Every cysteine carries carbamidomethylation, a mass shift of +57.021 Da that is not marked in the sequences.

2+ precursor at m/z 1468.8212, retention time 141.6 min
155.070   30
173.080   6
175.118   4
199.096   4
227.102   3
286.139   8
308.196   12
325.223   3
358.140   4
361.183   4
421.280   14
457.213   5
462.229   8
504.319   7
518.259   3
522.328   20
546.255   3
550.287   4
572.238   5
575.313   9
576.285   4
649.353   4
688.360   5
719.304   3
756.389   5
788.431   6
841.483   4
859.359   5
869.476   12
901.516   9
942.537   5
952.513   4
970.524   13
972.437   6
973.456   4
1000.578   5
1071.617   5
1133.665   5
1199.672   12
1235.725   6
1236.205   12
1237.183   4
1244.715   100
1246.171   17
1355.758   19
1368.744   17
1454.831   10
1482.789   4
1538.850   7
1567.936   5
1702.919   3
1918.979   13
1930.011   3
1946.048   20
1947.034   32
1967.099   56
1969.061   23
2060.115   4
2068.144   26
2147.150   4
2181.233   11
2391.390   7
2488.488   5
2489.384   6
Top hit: DLGYPPLLTPSSQIVGVQAVLNVITGER (90%)
Monoisotopic mass: 2935.6019 Da; Error: +8.8 ppm; From protein: Pyruvate carboxylase c-terminal domain (pycA, O67484); Position in protein: 355-382; Protein's organism: Aquifex aeolicus; Measured neutral mass: 2935.628 Da; Order not fixed by the main ion series: D1-G3, P6-L7, P10-Q13, G16-V17, N22-V23, G26-E27
Ions assigned:
- y1, 175.118
- b3, 286.139
- PPL internal, 308.196
- y3, 361.183
- PPLL internal, 421.280
- y4, 462.229
- a5, 518.259
- PPLLT internal, 522.328
- b5, 546.255
- y5, 575.313
- b7, 756.389
- y7, 788.431
- a8, 841.483
- b8, 869.476
- y8, 901.516
- b9-H2O, 952.513
- b9, 970.524
- y9, 1000.578
- y10, 1071.617
- y11, 1199.672
- y24-H2O++, 1235.725
- y24-NH3++, 1236.205
- y24++, 1244.715
- y13, 1355.758
- y14, 1454.831
- b14, 1482.789
- y15, 1567.936
- y19, 1967.099
- y20, 2068.144
- y21, 2181.233
- y23, 2391.390

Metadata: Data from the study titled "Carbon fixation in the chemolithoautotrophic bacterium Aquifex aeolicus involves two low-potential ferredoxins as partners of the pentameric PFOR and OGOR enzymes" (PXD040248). The sample material stems from Aquifex aeolicus. Sample details: strain: VF5; material: cells; medium: SME mineral medium with thiosulfate under H2/CO2; time: late exponential phase; extract: total protein extract (5% SDS), S-Trap digestion. Proteolysis: trypsin. MS2 spectra: HCD, acquired on Q Exactive.